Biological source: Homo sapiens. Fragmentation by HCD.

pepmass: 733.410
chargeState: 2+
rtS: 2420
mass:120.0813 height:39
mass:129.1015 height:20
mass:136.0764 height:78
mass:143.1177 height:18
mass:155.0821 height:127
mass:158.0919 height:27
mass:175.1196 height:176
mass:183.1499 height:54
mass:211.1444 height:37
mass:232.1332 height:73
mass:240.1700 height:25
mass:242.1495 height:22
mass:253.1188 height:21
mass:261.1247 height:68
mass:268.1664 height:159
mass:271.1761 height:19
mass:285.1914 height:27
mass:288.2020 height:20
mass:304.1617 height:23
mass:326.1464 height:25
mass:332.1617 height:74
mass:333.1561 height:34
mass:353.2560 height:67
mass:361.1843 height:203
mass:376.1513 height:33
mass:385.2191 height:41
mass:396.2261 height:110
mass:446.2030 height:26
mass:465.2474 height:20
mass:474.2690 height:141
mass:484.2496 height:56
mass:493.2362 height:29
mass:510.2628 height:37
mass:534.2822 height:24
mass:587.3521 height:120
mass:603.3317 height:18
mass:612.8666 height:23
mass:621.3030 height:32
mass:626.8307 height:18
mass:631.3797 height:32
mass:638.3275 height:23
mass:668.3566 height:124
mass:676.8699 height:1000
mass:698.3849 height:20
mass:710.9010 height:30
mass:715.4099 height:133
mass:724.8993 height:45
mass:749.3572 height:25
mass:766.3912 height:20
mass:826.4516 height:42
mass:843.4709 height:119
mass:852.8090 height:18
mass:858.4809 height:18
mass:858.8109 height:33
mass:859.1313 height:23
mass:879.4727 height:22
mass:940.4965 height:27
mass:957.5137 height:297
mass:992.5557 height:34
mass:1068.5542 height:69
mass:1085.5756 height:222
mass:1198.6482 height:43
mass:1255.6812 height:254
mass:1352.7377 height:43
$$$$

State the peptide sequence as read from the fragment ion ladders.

The precursor ion at m/z 733.410 carries charge 2+, so its neutral mass is 1464.805 Da.

y ladder, read from the C-terminal end, beginning with water plus a proton (19.018):
y1 175.1196: +156.1018 = R
y2 304.1617: +129.0421 = E
y3 361.1843: +57.0226 = G
y4 474.2690: +113.0847 = L/I
y5 587.3521: +113.0831 = L/I
y6 715.4099: +128.0578 = Q
y7 843.4709: +128.0610 = Q
y8 957.5137: +114.0428 = N
y9 1085.5756: +128.0619 = Q
y10 1198.6482: +113.0726 = L/I
y11 1255.6812: +57.0330 = G
y12 1352.7377: +97.0565 = P
Interval from the last y ion to the full peptide (MH+): 113.08 = L/I

b ions in order from the N-terminus, measured from a proton (1.007):
b2 211.1444: +210.1371 = maybe L/I + P; order not shown
b3 268.1664: +57.0220 = G
b 879.4727: +611.3063 = an unresolved gap
b 992.5557: +113.0830 = L/I

The sequence assigned to this spectrum is IPGLQNQQLLGER, and its computed mass is 1464.805 Da. The mass differences alone cannot distinguish L from I.

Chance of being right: 0.99
Peaks accounted for: 155.0821 = int. PG, 158.0919 = y1-NH3, 175.1196 = y1, 183.1499 = a2, 211.1444 = b2, 240.1700 = a3, 242.1495 = int. LQ, 268.1664 = b3, 304.1617 = y2, 361.1843 = y3, 396.2261 = int. PGLQ, 474.2690 = y4, 484.2496 = int. LQNQ, 534.2822 = y9-H2O^2+, 587.3521 = y5, 638.3275 = int. PGLQNQ, 668.3566 = y12-NH3^2+, 676.8699 = y12^2+, 698.3849 = y6-NH3, 715.4099 = y6, 724.8993 = precursor-NH3^2+, 826.4516 = y7-NH3, 843.4709 = y7, 879.4727 = b8, 940.4965 = y8-NH3, 957.5137 = y8, 992.5557 = b9, 1068.5542 = y9-NH3, 1085.5756 = y9, 1198.6482 = y10, 1255.6812 = y11, 1352.7377 = y12